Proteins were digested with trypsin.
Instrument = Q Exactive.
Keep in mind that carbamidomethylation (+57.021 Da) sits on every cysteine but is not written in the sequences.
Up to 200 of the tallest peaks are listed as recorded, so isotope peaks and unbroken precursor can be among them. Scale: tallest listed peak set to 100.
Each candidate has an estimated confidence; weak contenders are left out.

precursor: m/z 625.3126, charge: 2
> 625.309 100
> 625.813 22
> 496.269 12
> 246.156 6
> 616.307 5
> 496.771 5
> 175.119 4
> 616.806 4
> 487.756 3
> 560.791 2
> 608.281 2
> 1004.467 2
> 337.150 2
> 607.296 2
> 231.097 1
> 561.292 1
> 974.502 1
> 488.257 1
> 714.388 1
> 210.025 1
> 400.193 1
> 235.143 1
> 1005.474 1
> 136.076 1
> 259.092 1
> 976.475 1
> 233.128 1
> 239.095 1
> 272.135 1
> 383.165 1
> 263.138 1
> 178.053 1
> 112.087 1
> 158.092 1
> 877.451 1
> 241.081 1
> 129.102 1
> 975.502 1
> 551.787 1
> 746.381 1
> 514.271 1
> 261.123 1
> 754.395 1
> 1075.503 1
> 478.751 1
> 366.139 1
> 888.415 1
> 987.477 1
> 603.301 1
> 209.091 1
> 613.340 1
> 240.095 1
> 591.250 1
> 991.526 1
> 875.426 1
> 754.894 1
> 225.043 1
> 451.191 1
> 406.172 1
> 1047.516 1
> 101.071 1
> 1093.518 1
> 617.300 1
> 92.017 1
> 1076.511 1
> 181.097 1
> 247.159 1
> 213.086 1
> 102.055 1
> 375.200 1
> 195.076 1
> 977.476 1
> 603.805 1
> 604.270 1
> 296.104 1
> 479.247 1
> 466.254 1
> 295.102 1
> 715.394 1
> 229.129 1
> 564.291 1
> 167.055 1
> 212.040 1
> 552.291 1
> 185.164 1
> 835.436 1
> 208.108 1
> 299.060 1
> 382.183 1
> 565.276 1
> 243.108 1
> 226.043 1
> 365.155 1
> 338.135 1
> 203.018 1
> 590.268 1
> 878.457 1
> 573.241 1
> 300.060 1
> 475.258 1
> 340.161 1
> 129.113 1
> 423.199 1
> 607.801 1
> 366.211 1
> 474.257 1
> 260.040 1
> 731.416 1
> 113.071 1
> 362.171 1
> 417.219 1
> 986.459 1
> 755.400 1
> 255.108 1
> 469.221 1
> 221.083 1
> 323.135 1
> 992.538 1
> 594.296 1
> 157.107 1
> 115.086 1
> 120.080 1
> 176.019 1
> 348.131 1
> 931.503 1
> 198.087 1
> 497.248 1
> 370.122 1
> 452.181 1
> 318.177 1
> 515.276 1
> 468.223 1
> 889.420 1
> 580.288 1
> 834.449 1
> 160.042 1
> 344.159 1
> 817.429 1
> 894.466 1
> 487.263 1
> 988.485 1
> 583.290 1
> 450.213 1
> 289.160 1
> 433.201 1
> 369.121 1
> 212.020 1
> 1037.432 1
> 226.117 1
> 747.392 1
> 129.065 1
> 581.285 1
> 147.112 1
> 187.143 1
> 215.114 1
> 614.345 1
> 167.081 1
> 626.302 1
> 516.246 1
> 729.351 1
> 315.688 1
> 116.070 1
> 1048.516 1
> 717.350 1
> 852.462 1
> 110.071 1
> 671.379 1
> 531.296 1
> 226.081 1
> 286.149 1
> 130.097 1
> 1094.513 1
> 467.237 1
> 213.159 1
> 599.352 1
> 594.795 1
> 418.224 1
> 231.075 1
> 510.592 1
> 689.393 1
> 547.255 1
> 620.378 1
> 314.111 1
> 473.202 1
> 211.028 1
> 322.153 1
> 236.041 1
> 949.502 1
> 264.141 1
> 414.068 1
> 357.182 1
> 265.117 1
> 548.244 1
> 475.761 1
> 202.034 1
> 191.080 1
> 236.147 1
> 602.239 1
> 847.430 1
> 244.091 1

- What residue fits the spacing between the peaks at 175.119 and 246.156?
  The gap equals 71.037 and corresponds to alanine (A), which has a residue mass of 71.037.

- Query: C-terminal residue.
  Arginine (R)

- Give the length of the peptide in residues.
  It contains 10 residues.

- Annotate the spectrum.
  175.12: y1+; 246.16: y2+; 375.20: y3+; 531.30: y4+; 315.69: y5++; 731.42: y6+; 366.21: y6++; 991.53: y8+; 496.27: y8++; 560.79: y9++; 259.09: b2+; 875.43: b7+; 1004.47: b8+; 1075.50: b9+; 157.11: y1-H2O+; 158.09: y1-NH3+; 229.13: y2-NH3+; 514.27: y4-NH3+; 613.34: y5-NH3+; 714.39: y6-NH3+; 877.45: y7-NH3+; 974.50: y8-NH3+; 487.26: y8-H2O++; 487.76: y8-NH3++; 551.79: y9-H2O++; 241.08: b2-H2O+; 338.14: b3-H2O+; 602.24: b5-H2O+; 986.46: b8-H2O+; 102.06: a1+; 231.10: a2+; 847.43: a7+; 976.48: a8+; 1047.52: a9+; 616.31: p-H2O++; 625.31: p++; 233.13: int. PY-CO; 261.12: int. PY; 265.12: int. YT; 286.15: int. RE; 344.16: int. PYT-H2O; 362.17: int. PYT; 746.38: int. PYTVRE; 112.09: imm R-NH3; 129.11: imm R; 136.08: imm Y; 247.16: y2+ iso1; 488.26: y8-NH3++ iso1; 496.77: y8++ iso1; 515.28: y4-NH3+ iso1; 552.29: y9-H2O++ iso1; 561.29: y9++ iso1; 614.35: y5-NH3+ iso1; 616.81: p-H2O++ iso1; 625.81: p++ iso1; 715.39: y6-NH3+ iso1; 878.46: y7-NH3+ iso1; 975.50: y8-NH3+ iso1; 977.48: a8+ iso1; 1005.47: b8+ iso1; 1048.52: a9+ iso1; 1076.51: b9+ iso1

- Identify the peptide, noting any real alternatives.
  EEPYTVREAR (prob. 99%)

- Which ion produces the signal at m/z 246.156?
  The ion y2+ accounts for m/z 246.156: the last 2 residues (AR), charge 1+.

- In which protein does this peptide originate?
  Clustered mitochondria protein homolog (CLUH, O75153, Homo sapiens), residues 120 to 129; it is shared, with other genes numbering 1.

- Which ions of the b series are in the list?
  b2, b7, b8 and b9.

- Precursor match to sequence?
  The m/z calculates to 625.3122, so the error is +0.6 ppm.